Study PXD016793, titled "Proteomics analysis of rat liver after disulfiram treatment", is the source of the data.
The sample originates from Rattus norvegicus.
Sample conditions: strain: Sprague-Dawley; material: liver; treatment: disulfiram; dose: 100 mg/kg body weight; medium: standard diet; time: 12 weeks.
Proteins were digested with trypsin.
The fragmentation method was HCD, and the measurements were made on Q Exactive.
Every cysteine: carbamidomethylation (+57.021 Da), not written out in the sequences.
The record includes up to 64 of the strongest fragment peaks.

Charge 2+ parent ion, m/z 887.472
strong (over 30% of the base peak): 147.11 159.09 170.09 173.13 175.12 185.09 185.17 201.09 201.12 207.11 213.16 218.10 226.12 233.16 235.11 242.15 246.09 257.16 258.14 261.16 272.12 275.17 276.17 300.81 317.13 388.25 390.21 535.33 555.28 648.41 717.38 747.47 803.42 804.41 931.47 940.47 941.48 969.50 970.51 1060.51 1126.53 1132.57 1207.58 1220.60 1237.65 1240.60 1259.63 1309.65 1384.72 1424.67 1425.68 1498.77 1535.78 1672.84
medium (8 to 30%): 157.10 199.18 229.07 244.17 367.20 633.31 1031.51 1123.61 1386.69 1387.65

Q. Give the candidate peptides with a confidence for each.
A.
  FKNFNDNFVLFLQK - high

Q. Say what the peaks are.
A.
147.11	y(1)
275.17	y(2)
388.25	y(3)
535.33	y(4)
648.41	y(5)
747.47	y(6)
1123.61	y(9)
1237.65	y(10)
1384.72	y(11)
1498.77	y(12)
276.17	b(2)
390.21	b(3)
1126.53	b(9)
1386.69	b(11)
257.16	y(2)-18
258.14	y(2)-17
633.31	b(5)-18